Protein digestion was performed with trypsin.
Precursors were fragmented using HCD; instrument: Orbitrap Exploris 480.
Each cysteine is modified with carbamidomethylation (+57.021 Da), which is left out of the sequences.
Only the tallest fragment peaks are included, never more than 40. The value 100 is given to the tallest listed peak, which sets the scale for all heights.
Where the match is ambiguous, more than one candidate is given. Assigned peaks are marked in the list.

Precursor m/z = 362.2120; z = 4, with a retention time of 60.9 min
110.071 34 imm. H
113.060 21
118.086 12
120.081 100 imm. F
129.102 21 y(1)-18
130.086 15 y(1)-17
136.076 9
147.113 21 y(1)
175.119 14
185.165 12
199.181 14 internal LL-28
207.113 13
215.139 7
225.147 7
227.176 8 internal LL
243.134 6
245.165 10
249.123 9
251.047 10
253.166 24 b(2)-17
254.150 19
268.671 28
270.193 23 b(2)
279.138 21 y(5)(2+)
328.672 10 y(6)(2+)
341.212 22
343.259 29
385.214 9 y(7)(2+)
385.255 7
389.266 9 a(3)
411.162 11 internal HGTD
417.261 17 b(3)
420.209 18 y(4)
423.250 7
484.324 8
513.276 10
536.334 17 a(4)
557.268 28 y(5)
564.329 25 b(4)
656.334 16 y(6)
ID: LRFFLLVHGTDK
Conf.: 99%
Elemental formula: C69H108N18O16
Theoretical neutral mass: 1444.8191 Da
Precursor error: -0.1 ppm
Share of listed intensity explained: 63%
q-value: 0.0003
Neutral mass: 1444.819 Da